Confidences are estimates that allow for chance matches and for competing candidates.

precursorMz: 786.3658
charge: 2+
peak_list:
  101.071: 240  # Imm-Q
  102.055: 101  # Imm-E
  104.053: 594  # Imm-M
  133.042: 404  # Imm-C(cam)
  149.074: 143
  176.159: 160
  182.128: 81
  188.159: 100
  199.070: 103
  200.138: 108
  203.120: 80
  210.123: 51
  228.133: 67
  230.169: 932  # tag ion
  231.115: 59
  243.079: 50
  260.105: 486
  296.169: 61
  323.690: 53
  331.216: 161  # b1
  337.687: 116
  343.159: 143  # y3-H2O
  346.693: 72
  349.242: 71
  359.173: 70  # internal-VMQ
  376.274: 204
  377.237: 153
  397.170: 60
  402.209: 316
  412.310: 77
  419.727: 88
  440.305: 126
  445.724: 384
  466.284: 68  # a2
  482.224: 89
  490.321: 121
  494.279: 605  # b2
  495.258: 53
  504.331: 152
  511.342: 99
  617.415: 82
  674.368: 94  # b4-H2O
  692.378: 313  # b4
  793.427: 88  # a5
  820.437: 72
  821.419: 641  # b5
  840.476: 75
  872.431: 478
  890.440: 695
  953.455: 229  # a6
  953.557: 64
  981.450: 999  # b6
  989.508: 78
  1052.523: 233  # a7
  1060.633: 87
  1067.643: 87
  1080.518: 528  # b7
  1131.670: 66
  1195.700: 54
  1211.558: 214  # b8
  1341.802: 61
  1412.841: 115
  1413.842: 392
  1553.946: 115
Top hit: [+229.1629]-TYPTEC[+57.0215]VMQVD - 99%
Precursor error: -2.5 ppm
Share of listed intensity explained: 51%
Bond coverage: 7 of 10
Neutral mass: 1570.717 Da

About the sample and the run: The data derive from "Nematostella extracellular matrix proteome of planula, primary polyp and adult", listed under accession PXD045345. The sample was obtained from Nematostella vectensis. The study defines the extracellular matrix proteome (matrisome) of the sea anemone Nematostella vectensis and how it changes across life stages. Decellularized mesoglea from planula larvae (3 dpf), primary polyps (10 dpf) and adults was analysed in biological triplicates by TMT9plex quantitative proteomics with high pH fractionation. Recorded for this sample: material: decellularized mesoglea (extracellular matrix). The digesting enzyme was trypsin. Instrument = Q Exactive.